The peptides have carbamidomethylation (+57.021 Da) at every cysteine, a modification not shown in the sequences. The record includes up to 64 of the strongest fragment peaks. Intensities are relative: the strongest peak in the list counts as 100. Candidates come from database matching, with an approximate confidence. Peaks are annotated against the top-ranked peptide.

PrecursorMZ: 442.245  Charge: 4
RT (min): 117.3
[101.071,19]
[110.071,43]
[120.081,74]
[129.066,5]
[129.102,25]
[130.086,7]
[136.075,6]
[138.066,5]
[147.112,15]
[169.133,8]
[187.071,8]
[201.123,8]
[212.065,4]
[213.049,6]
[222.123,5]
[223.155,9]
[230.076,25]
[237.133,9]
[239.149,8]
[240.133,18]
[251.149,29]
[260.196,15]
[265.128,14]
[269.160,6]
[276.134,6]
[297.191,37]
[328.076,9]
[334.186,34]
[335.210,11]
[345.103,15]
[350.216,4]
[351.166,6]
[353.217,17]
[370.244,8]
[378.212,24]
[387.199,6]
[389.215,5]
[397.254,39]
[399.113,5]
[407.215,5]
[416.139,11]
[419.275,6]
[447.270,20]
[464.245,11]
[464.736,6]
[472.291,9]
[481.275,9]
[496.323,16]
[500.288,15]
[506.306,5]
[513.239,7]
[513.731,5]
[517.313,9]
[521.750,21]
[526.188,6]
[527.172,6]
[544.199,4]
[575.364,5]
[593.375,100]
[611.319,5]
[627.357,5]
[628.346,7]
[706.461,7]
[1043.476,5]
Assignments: [(147.112, "y1 +K"), (260.196, "y2 +L"), (397.254, "y3 +H"), (496.323, "y4 +V"), (593.375, "y5 +P"), (297.191, "y5++"), (706.461, "y6 +L"), (370.244, "b3 +QKL"), (517.313, "b4 +F"), (129.102, "y1-H2O"), (130.086, "y1-NH3"), (239.149, "b2-H2O"), (240.133, "b2-NH3"), (120.081, "b2-H2O++"), (353.217, "b3-NH3"), (500.288, "b4-NH3"), (627.357, "b5-H2O"), (628.346, "b5-NH3"), (407.215, "b7-H2O++"), (1043.476, "b9-NH3"), (521.750, "b9-H2O++"), (101.071, "a1"), (187.071, "int. AD"), (223.155, "int. HL-CO"), (230.076, "int. DN"), (237.133, "int. VH"), (251.149, "int. HL"), (276.134, "int. FQ"), (334.186, "int. PVH"), (345.103, "int. DND"), (350.216, "int. VHL"), (389.215, "int. LFQ"), (416.139, "int. ADND"), (447.270, "int. LPVH"), (110.071, "immonium H")]
Peptide candidates:
* QKLFQADNDLPVHLK (prob. 0.99)
Explained intensity: 77%
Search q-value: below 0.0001
Measured neutral mass: 1764.951 Da

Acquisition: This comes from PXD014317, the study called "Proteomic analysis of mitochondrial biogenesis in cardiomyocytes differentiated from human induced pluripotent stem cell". The study's record names Homo sapiens and Mus musculus. The sample: material: heart; time: adult (90 days); extract: mitochondria-enriched protein extract. Digestion protease: trypsin. Analysis was carried out on Q Exactive.